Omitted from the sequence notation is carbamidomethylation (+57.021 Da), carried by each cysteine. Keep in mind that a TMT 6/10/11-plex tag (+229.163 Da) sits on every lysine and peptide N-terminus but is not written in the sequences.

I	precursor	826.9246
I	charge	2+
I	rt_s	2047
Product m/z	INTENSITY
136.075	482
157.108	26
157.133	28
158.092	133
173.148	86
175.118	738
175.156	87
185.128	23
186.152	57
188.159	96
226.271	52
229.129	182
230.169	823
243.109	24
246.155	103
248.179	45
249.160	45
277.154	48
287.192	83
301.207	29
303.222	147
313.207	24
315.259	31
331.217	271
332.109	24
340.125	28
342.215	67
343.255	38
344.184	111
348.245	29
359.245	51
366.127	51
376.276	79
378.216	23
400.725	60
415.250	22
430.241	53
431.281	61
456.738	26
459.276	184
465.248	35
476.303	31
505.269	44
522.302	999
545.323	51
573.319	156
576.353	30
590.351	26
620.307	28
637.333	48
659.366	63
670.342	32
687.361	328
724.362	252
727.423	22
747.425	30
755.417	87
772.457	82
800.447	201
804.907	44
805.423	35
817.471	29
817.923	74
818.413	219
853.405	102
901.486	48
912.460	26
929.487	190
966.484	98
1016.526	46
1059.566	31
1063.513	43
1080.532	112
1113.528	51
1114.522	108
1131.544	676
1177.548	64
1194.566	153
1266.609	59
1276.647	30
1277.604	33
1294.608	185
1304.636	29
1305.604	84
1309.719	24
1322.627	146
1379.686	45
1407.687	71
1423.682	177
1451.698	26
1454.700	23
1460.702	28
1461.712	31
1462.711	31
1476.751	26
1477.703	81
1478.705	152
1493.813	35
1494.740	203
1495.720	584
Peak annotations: 175.118 [y1] | 246.155 [y2] | 522.302 [y4] | 637.333 [y5] | 724.362 [y6] | 853.405 [y7] | 966.484 [y8] | 1080.532 [y9] | 1194.566 [y10] | 1322.627 [y11] | 331.217 [b1] | 459.276 [b2] | 573.319 [b3] | 687.361 [b4] | 800.447 [b5] | 929.487 [b6] | 1016.526 [b7] | 1131.544 [b8] | 1294.608 [b9] | 1407.687 [b10] | 157.108 [y1-H2O] | 158.092 [y1-NH3] | 229.129 [y2-NH3] | 342.215 [y3-NH3] | 505.269 [y4-NH3] | 620.307 [y5-NH3] | 1063.513 [y9-NH3] | 1177.548 [y10-NH3] | 1304.636 [y11-H2O] | 1305.604 [y11-NH3] | 670.342 [b4-NH3] | 912.460 [b6-NH3] | 1113.528 [b8-H2O] | 1114.522 [b8-NH3] | 1460.702 [b11-H2O] | 1461.712 [b11-NH3] | 303.222 [a1] | 431.281 [a2] | 545.323 [a3] | 659.366 [a4] | 901.486 [a6] | 1266.609 [a9] | 817.923 [parent-H2O++] | 818.413 [parent-NH3++] | 157.133 [internal-LA-CO] | 185.128 [internal-LA] | 243.109 [internal-QN] | 249.160 [internal-YL-CO] | 277.154 [internal-YL] | 332.109 [internal-ESD] | 366.127 [internal-SDY] | 136.075 [immonium Y] | 230.169 [cleaved tag] | 1462.711 [b11-NH3 isotope]
Candidate: TQNNLESDYLAR
Assignment confidence: almost certain
Chemical formula: C67[13C]4H114N19[15N]O25
Matched intensity: 73%
Bond coverage: 11 of 11
From protein: Uncharacterized protein FLJ45252 (Q6ZSR9)
Protein's organism: Homo sapiens
Order taken from the database: none

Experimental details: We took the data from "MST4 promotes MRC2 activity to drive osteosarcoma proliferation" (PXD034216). The specimen is from Homo sapiens. The sample: strain: SaOS-2; material: osteosarcoma cells; tmt mix: MST4 overexpression and empty vector control, three replicates each. The digest was prepared with trypsin. The peptide ions were fragmented by HCD; the mass spectrometer was Orbitrap Fusion.